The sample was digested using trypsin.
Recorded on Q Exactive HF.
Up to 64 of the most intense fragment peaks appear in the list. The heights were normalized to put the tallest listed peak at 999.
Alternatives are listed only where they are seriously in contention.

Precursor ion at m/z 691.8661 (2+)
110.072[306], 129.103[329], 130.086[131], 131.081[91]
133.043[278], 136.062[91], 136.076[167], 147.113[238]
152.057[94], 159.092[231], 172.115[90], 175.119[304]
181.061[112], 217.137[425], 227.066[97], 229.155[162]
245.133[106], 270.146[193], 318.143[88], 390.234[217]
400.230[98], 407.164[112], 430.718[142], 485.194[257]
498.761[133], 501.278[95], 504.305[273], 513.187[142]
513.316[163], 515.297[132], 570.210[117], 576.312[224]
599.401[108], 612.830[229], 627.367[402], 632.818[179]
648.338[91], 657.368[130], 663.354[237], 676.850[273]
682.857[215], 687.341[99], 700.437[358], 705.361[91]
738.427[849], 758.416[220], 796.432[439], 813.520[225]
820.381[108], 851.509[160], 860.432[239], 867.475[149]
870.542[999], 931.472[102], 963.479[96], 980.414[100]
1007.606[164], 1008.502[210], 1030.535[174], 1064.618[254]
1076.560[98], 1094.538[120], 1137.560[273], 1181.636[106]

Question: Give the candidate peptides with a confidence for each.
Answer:
1. SAC[+57.0215]GHGLTLTRPL (confidence 0.99)

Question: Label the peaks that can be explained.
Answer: 110.07 -> imm H, 131.08 -> a2, 133.04 -> imm C(cam), 229.16 -> y2, 485.19 -> a5, 504.31 -> y9++, 513.19 -> b5, 570.21 -> b6, 612.83 -> y11++, 682.86 -> p-H2O++, 700.44 -> y6, 813.52 -> y7, 870.54 -> y8, 1007.61 -> y9, 1064.62 -> y10

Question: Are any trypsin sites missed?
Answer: Missed cleavages: none.

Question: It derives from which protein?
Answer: 5'-nucleotidase SurE (surE, A0AAI8MLN5), residues 40 to 52.